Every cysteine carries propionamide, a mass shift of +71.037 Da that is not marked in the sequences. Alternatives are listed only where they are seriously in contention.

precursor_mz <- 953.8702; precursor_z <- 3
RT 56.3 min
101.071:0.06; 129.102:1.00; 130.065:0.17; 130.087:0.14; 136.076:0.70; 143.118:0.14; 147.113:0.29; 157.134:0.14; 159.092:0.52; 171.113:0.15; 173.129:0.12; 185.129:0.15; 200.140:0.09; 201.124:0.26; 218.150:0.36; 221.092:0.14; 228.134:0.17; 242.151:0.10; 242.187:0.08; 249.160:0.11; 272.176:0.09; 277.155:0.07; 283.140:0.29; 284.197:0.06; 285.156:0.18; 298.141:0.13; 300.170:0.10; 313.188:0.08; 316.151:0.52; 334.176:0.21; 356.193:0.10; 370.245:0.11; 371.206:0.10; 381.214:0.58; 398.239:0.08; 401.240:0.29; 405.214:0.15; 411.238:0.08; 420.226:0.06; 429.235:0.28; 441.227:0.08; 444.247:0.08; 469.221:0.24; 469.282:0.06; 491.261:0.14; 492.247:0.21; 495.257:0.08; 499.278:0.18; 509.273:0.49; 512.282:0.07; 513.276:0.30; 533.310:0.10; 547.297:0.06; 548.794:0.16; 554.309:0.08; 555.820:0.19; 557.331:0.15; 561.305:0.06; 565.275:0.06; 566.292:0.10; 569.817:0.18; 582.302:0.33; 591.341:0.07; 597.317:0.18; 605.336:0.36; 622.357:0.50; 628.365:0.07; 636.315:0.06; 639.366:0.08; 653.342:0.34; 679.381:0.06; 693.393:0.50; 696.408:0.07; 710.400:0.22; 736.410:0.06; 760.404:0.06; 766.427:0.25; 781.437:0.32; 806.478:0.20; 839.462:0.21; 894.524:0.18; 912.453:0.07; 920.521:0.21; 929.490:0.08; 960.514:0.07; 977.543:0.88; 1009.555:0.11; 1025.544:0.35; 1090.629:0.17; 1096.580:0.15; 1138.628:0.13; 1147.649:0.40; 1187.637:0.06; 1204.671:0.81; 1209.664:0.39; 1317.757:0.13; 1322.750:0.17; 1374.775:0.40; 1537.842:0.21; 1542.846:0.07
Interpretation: ISDIKPGQWIAIYGLGGLGNLALQYAK (confidence 0.99)
Calculated monoisotopic mass: 2858.5695 Da | Bond coverage: 23 of 26
Peak assignments: 101.071 immonium Q | 129.102 y1-H2O | 130.087 y1-NH3 | 136.076 immonium Y | 143.118 internal GL-CO | 147.113 y1 | 157.134 internal IA-CO | 159.092 immonium W | 171.113 internal GL | 173.129 a2 | 185.129 internal IA | 200.140 y2-H2O | 201.124 b2 | 218.150 y2 | 221.092 internal YG | 228.134 internal NL | 242.151 internal LQ | 242.187 internal IK | 249.160 internal IY-CO | 272.176 internal WI-CO | 277.155 internal IY | 283.140 internal PGQ | 285.156 internal LGN | 298.141 b3-H2O | 300.170 internal WI | 313.188 internal ALQ | 316.151 b3 | 334.176 internal IYG | 356.193 internal GNLA | 371.206 internal WIA | 381.214 y3 | 398.239 internal LGNL | 401.240 a4 | 405.214 internal LQY | 411.238 internal KPGQ | 429.235 b4 | 444.247 internal SDIK | 469.221 internal PGQW | 491.261 y4-H2O | 492.247 y4-NH3 | 509.273 y4 | 513.276 b9 2+ | 557.331 b5 | 561.305 b10-NH3 2+ | 569.817 b10 2+ | 582.302 internal PGQWI | 605.336 b11 2+ | 622.357 y5 | 653.342 internal PGQWIA | 679.381 y14-NH3 2+ | 693.393 y6 | 806.478 y7 | 839.462 b8 | 920.521 y8 | 960.514 y9-NH3 | 977.543 y9 | 1025.544 b9 | 1090.629 y10 | 1138.628 b10 | 1147.649 y11 | 1187.637 y12-NH3 | 1204.671 y12 | 1209.664 b11 | 1317.757 y13 | 1322.750 b12 | 1374.775 y14 | 1537.842 y15 | 1542.846 b14

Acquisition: Proteins were cut into peptides with trypsin. Acquisition was done on Q Exactive.